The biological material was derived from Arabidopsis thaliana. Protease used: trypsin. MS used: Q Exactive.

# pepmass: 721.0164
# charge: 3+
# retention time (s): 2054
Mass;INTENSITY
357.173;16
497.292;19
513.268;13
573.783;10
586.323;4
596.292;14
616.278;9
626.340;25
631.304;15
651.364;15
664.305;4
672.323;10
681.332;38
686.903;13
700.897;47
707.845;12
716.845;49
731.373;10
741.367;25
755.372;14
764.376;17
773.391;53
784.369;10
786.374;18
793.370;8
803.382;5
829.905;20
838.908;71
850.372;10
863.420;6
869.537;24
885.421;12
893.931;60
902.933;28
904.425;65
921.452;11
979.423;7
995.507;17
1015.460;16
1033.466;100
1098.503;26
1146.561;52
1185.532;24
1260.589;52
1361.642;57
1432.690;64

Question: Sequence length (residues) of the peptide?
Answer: Length: 19 residues.

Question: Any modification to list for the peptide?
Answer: No, there is none to report.

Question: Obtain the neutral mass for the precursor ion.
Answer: 2160.027 Da, calculated as (m/z − 1.00728) × 3.

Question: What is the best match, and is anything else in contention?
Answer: DGALQMLATNIEYDEHKGR - 0.99

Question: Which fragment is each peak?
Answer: 357.17 b4, 497.29 y4, 573.78 y9 2+, 616.28 b6, 626.34 y5, 672.32 y11-H2O 2+, 681.33 y11 2+, 707.85 y12-H2O 2+, 716.85 y12 2+, 741.37 y6, 764.38 y13-H2O 2+, 773.39 y13 2+, 829.91 y14-H2O 2+, 838.91 y14 2+, 893.93 y15-H2O 2+, 902.93 y15 2+, 904.43 y7, 1015.46 y8-H2O, 1033.47 y8, 1146.56 y9, 1260.59 y10, 1361.64 y11, 1432.69 y12

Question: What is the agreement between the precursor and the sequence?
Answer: The theoretical value, m/z 721.0163, yields a relative error of +0.2 ppm.

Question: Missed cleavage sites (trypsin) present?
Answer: Yes; the enzyme missed 1, after K17.

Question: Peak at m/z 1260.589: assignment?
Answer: The identity of the m/z 1260.589 peak is y10: the last 10 residues (NIEYDEHKGR), charge 1+.